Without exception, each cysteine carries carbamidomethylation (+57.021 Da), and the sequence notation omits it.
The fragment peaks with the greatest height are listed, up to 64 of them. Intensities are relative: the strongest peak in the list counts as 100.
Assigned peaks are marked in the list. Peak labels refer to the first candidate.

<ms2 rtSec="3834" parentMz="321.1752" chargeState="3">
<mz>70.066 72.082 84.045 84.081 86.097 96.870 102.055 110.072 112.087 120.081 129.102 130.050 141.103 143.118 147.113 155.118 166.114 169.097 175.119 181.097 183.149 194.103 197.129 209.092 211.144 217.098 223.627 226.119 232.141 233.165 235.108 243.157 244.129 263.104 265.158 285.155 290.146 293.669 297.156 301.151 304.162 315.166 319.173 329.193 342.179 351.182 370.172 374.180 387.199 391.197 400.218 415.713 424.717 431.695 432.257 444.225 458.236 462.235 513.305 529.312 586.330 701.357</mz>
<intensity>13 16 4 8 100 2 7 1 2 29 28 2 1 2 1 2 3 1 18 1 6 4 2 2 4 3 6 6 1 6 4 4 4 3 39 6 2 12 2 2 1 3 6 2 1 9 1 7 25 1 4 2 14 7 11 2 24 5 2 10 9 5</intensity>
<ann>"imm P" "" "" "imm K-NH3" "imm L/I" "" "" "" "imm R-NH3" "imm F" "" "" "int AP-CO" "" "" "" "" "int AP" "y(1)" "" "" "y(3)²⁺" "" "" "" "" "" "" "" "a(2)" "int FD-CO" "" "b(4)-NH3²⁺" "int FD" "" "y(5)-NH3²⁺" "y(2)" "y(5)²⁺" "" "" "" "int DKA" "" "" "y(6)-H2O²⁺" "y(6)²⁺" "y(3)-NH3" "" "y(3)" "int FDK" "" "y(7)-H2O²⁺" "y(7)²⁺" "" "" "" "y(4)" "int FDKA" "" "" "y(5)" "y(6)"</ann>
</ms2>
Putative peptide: LFDKAPDR [0.99]
Molecular formula: C43H68N12O13
Matched intensity: 61%
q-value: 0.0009
Measured neutral mass: 960.504 Da
Residues the ladder does not order: none

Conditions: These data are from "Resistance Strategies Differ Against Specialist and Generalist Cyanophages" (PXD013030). Experimental condition: organism: Synechococcus; treatment: cyanophage infection. Enzymatic digestion was performed using trypsin. Fragmentation: HCD; instrument: Q Exactive.